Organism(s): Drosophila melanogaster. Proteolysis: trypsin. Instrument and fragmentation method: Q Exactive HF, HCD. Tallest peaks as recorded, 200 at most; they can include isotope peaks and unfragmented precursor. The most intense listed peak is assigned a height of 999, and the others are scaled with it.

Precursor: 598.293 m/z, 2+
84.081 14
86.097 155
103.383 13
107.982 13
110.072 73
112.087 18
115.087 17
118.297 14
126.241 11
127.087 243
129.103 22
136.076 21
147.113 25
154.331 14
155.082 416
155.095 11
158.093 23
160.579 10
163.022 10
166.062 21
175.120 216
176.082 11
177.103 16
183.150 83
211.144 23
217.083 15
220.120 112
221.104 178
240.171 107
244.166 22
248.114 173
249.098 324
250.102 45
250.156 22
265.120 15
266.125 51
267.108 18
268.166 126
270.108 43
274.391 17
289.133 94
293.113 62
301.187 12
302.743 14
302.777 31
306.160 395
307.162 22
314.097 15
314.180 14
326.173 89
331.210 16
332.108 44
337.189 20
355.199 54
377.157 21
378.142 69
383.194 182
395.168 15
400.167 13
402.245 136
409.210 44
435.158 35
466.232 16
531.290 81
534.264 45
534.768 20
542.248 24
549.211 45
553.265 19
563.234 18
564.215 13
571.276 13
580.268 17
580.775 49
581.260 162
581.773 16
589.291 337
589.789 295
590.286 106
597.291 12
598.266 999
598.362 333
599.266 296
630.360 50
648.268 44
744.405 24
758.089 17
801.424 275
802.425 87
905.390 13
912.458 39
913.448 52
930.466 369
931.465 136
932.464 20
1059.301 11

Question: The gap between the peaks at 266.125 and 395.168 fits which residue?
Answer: The match is glutamate (E): gap 129.043, residue mass 129.043.

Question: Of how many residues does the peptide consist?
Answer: Number of residues: 11.

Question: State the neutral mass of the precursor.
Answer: 1194.571 Da, the result of (m/z minus 1.00728) times 2.

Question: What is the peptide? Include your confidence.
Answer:
* QHEGNVEAGVR | very high, 99%

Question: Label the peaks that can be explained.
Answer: immonium H 110.072, immonium R-NH3 112.087, y1-NH3 158.093, y1 175.120, b2-H2O 248.114, b2-NH3 249.098, b2-NH3 iso1 250.102, b2 266.125, int(HE) 267.108, y3-NH3 314.180, y3 331.210, b3-H2O 377.157, b3-NH3 378.142, b3 395.168, y4 402.245, y5 531.290, y10++ 534.264, y10++ iso1 534.768, b5-NH3 549.211, p-H2O++ 589.291, p-H2O++ iso1 589.789, p-H2O++ iso2 590.286, y6 630.360, y7 744.405, y8 801.424, y8 iso1 802.425, y9-H2O 912.458, y9-NH3 913.448, y9 930.466, y9 iso1 931.465, y9 iso2 932.464

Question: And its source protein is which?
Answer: Lysophospholipid acyltransferase 5 (nes, Q9VVX5), residues 206 to 216.

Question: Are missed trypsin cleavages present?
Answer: The peptide contains none.

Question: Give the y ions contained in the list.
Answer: y1, y3, y4, y5, y6, y7, y8, y9 and y10.

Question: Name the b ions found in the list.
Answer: b2 and b3.